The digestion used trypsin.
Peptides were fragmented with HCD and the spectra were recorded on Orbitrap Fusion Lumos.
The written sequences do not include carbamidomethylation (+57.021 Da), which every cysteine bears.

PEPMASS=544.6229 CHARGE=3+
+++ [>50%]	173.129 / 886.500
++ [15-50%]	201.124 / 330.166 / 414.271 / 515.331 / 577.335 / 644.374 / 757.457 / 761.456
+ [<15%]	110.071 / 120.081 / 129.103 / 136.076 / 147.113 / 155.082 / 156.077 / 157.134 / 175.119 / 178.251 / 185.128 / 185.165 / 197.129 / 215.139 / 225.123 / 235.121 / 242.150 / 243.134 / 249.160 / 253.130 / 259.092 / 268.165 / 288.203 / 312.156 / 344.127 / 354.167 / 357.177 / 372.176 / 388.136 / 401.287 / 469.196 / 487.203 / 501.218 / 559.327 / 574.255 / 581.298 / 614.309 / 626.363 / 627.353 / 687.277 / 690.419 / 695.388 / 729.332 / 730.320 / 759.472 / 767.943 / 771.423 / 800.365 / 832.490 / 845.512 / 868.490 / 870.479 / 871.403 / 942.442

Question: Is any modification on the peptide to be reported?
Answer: No, there is none to report.

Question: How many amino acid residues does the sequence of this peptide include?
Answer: Length: 15 residues.

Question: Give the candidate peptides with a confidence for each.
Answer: IEEELDAAALYPGLK (99%)

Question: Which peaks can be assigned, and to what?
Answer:
886.500 → y9-NH3
414.271 → y4
577.335 → y5
761.456 → y7
690.419 → y6
243.134 → b2
215.139 → a2
136.076 → imm Y
729.332 → b6
800.365 → b7
129.103 → y1-H2O
501.218 → b4
225.123 → b2-H2O
832.490 → y8
268.165 → internal PGL
147.113 → y1
372.176 → b3
871.403 → b8
388.136 → internal EEE
487.203 → internal EELD
354.167 → b3-H2O
614.309 → b5
942.442 → b9
Likely interfering peptide: SLELENLLR, charge 2, m/z 543.81; its peaks: y1 175.119, b2 201.124, y2 288.203, b3 330.166, y3 401.287, y4 515.331, y5 644.374, y6 757.457